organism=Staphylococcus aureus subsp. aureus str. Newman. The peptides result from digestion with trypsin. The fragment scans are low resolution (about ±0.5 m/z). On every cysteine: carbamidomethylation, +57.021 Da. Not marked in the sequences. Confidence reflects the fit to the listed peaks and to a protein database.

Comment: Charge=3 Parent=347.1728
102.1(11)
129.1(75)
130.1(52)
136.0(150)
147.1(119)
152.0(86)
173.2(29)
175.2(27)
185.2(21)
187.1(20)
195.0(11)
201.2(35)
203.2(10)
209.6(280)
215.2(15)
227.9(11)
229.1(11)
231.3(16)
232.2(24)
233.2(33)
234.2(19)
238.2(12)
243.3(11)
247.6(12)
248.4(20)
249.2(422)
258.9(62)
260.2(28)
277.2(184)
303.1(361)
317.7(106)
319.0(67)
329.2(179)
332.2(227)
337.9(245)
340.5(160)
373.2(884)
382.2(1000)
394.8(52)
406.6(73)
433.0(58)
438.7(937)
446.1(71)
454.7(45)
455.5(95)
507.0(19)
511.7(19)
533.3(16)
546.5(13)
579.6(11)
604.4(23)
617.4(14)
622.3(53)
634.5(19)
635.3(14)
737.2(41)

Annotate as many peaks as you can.
129.1 = y1-18, 136.0 = imm Y, 147.1 = y1, 152.0 = y2^2+, 209.6 = y3^2+, 249.2 = a2, 277.2 = b2, 303.1 = y2 or b5-18^2+, 317.7 = y5^2+, 373.2 = y6-18^2+, 382.2 = y6^2+, 438.7 = y7^2+, 533.3 = y4, 622.3 = b5, 737.2 = b6

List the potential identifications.
YLETDDRK
Est. probability: 99%